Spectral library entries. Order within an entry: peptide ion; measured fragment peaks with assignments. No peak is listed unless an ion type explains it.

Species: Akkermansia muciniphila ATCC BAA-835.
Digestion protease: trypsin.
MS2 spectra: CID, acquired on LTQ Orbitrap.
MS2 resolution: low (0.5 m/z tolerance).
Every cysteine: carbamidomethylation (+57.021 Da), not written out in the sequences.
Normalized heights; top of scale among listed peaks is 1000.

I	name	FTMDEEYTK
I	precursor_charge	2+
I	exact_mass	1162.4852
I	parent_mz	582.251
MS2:
- 220.9: 119 "a2"
- 249.0: 121 "b2"
- 411.0: 28 "y3"
- 458.0: 43 "y7^2+"
- 508.7: 29 "y8^2+"
- 540.1: 31 "y4"
- 573.1: 474 "p-H2O^2+"
- 669.3: 57 "y5"
- 735.1: 23 "b6-H2O"
- 784.2: 229 "y6"
- 915.3: 1000 "y7"
- 916.3: 35 "b7"
- 998.4: 22 "y8-H2O"
- 1016.4: 97 "y8"
- 1017.3: 22 "b8"
Confidence: very strong, 99%